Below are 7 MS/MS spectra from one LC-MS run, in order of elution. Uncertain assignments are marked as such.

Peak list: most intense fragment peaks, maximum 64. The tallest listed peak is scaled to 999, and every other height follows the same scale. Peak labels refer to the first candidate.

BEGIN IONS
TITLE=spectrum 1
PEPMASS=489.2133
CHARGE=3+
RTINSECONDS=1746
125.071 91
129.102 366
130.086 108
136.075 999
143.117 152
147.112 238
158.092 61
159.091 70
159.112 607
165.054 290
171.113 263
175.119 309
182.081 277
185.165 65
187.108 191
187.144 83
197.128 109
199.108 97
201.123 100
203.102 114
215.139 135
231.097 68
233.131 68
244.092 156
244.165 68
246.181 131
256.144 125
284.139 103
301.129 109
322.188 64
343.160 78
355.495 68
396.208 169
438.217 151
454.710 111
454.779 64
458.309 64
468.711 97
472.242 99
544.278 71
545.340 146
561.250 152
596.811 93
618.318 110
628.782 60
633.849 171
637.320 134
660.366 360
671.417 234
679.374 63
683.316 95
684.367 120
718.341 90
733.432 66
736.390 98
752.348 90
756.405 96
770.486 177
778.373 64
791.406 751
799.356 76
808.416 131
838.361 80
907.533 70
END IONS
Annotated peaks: -
Candidate: no peptide assigned

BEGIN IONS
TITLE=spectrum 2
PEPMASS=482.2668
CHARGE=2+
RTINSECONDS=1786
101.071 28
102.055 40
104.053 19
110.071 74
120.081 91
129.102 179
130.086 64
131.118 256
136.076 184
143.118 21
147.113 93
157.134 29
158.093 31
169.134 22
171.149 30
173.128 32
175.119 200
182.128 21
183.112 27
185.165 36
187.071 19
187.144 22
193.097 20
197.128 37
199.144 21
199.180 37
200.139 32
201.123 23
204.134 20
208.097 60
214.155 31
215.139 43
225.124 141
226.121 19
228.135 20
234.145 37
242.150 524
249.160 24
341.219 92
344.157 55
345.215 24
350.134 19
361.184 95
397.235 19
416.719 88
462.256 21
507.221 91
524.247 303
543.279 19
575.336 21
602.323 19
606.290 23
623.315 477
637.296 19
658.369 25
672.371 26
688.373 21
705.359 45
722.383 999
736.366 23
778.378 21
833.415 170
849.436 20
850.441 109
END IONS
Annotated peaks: y1+ at 147.113; y5+ at 623.315; y6+ at 722.383; y8+ at 850.441; b3+ at 242.150; b4+ at 341.219; y1-H2O+ at 129.102; y1-NH3+ at 130.086; y5-NH3+ at 606.290; y6-NH3+ at 705.359; y8-NH3+ at 833.415; y8-H2O++ at 416.719; a2+ at 143.118; a3+ at 214.155; int(GAV) at 228.135; Imm-Q at 101.071; Imm-F at 120.081
Candidate: LGAVFNSQK
Assignment confidence: medium, 75%
Other contenders: none found

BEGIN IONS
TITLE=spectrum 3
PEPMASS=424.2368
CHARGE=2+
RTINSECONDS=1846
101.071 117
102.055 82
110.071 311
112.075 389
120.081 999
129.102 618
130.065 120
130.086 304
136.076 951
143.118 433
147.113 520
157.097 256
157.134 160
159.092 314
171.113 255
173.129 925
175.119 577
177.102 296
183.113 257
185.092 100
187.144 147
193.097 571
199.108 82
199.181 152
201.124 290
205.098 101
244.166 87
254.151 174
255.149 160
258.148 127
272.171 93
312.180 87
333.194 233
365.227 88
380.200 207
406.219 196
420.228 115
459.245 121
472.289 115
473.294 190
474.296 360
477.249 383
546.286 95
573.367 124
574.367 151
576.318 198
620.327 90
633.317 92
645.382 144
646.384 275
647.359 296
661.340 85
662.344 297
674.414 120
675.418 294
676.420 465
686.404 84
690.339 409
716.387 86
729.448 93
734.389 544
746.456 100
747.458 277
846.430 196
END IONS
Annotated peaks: -
Candidate: none found

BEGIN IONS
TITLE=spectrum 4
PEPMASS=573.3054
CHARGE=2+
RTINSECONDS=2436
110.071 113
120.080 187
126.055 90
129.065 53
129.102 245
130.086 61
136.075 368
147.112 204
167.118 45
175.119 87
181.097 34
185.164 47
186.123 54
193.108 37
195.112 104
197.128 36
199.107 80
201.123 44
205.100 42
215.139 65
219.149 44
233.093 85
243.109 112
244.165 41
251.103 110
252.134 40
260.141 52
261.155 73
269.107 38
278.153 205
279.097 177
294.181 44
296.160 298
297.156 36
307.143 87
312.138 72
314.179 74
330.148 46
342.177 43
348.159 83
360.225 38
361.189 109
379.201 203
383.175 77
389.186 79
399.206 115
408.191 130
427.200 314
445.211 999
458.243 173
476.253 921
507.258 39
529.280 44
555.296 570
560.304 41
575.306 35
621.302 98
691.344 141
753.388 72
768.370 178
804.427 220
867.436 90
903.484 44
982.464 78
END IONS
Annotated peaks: y1+ at 147.112; y3+ at 261.155; y4+ at 360.225; y6+ at 560.304; y7+ at 691.344; y8+ at 804.427; b2+ at 129.065; b3+ at 243.109; b4+ at 342.177; y1-H2O+ at 129.102; y1-NH3+ at 130.086; y2-H2O+ at 186.123; b8-H2O+ at 768.370; b9-H2O+ at 867.436; b11-NH3+ at 982.464
Candidate: GANVIMEAVGGK
Assignment confidence: fairly high, 95%
Other contenders: none found
Error: +4.5 ppm

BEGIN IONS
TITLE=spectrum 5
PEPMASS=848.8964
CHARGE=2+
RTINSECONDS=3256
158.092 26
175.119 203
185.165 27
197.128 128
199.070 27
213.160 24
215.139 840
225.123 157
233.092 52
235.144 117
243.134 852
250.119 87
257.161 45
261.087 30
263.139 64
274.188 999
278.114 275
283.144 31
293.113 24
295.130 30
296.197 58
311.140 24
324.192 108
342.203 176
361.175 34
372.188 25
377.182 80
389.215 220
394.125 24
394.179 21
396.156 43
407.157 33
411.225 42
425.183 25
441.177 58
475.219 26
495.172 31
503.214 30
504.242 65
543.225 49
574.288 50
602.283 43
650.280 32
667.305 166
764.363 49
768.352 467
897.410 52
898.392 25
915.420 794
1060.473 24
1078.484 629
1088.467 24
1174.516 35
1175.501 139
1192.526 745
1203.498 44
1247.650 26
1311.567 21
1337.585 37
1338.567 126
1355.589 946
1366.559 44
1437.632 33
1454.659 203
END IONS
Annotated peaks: -
Candidate: none found

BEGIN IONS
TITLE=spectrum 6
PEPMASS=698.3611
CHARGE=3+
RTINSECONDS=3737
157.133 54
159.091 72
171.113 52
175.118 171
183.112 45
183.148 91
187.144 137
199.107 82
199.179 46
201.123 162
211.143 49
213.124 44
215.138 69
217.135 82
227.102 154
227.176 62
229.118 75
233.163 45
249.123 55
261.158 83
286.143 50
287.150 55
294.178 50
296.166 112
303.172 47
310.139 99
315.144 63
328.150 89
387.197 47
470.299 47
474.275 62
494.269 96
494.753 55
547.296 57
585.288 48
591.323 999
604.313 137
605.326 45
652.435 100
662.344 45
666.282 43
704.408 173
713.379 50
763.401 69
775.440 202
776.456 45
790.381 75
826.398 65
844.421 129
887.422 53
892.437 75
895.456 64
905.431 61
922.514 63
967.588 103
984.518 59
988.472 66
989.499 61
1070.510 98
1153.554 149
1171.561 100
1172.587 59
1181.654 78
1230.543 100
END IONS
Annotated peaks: y1+ at 175.118; y4+ at 494.269; y5+ at 591.323; y5++ at 296.166; y6+ at 704.408; y7+ at 775.440; y8+ at 922.514; b4+ at 470.299; b6+ at 713.379; b7+ at 844.421; b9+ at 1070.510; b10+ at 1171.561; b2-NH3+ at 227.102; b10-H2O+ at 1153.554; int(PT-CO) at 171.113; int(IP-CO) at 183.148; int(PT) at 199.107; int(LL-CO) at 199.179; int(IP) at 211.143; int(LL) at 227.176; int(TF) at 249.123; int(PET-H2O) at 310.139; int(PET) at 328.150
Candidate: DKLLQDMPETFAIPTAFR
Assignment confidence: high, 99%
Other contenders: none found
Error: -2.3 ppm

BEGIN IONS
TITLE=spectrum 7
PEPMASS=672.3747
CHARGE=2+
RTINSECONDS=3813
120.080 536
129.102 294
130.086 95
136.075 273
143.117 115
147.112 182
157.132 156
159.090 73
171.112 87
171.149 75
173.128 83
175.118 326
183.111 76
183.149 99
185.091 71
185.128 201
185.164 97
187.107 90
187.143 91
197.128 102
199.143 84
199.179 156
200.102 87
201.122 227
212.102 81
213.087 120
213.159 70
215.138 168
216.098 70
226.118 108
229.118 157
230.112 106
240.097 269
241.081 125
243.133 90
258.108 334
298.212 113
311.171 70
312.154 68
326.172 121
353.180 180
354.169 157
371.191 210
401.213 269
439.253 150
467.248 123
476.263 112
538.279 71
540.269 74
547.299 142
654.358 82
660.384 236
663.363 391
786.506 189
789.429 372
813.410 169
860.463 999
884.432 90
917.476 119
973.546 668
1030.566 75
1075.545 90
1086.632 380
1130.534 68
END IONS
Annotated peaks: y1+ at 175.118; y4+ at 476.263; y5+ at 547.299; y6+ at 660.384; y7+ at 789.429; y8+ at 860.463; y9+ at 973.546; y10+ at 1086.632; b2+ at 258.108; b3+ at 371.191; b2-H2O+ at 240.097; b2-NH3+ at 241.081; b3-H2O+ at 353.180; b3-NH3+ at 354.169; b4-NH3+ at 467.248; a2+ at 230.112; prec-H2O++ at 663.363; int(IA-CO) at 157.132; int(IA) at 185.128; int(EI-CO) at 215.138; int(EI) at 243.133; int(IIA) at 298.212
Candidate: QEIIAELAAMVR
Assignment confidence: high, 99%
Other contenders: none found
Error: +5.2 ppm

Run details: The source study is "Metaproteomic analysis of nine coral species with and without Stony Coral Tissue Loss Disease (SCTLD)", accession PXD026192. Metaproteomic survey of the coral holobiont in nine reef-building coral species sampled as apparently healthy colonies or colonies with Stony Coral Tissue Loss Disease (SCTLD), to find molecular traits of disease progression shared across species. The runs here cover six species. Coral skeleton with tissue was lysed in 5% SDS by brushing and tip sonication, then reduced (DTT), alkylated (CAA) and trypsin-digested on micro S-traps; label-free bottom-up LC-MS/MS on an Orbitrap Fusion Lumos. enzyme=trypsin. The peptides were measured on Orbitrap Fusion Lumos.